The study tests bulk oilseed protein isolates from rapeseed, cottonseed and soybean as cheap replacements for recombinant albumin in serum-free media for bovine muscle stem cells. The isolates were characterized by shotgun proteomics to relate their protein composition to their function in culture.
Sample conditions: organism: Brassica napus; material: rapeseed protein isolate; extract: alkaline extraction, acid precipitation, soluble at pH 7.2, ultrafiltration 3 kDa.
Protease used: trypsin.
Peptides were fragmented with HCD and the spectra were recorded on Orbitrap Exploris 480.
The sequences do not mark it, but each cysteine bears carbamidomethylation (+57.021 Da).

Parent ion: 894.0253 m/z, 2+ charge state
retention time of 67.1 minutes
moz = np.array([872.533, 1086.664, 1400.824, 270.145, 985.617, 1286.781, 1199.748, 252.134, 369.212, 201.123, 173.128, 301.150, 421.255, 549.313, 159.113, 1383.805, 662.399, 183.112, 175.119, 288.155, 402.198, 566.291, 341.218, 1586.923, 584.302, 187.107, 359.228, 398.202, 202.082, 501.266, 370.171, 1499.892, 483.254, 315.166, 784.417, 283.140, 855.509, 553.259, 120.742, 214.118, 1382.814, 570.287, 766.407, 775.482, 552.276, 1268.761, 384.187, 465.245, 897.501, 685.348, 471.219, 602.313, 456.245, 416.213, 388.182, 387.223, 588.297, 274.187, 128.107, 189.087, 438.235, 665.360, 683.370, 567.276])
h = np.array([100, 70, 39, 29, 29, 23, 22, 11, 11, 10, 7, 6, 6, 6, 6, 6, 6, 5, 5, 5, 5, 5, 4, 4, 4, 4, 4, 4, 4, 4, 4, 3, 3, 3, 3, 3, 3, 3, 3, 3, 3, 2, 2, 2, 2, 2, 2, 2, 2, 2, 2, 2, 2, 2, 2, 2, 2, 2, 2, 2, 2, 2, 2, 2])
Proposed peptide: VTSVNSLTLPILQFVR
Probability correct: 0.99
Molecular formula: C82H139N21O23; Monoisotopic mass: 1786.0353 Da; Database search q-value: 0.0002; Precursor neutral mass: 1786.036 Da
Fragment ions:
159.113: SV-CO internal
173.128: a2
175.119: y1
183.112: b2-H2O
187.107: SV internal
189.087: TS internal
201.123: b2
202.082: NS internal
214.118: VN internal
270.145: b3-H2O
274.187: y2
283.140: SVN-H2O internal
288.155: b3
301.150: SVN internal
315.166: NSL internal
359.228: a4
369.212: b4-H2O
387.223: b4
388.182: SVNS internal
402.198: TSVN internal
416.213: NSLT internal
421.255: y3
483.254: b5-H2O
501.266: b5
549.313: y4
570.287: b6-H2O
588.297: b6
662.399: y5
683.370: b7-H2O
775.482: y6
784.417: b8-H2O
855.509: y7-NH3
872.533: y7
897.501: b9-H2O
985.617: y8
1086.664: y9
1199.748: y10
1268.761: y11-H2O
1286.781: y11
1382.814: y12-H2O
1383.805: y12-NH3
1400.824: y12
1499.892: y13
1586.923: y14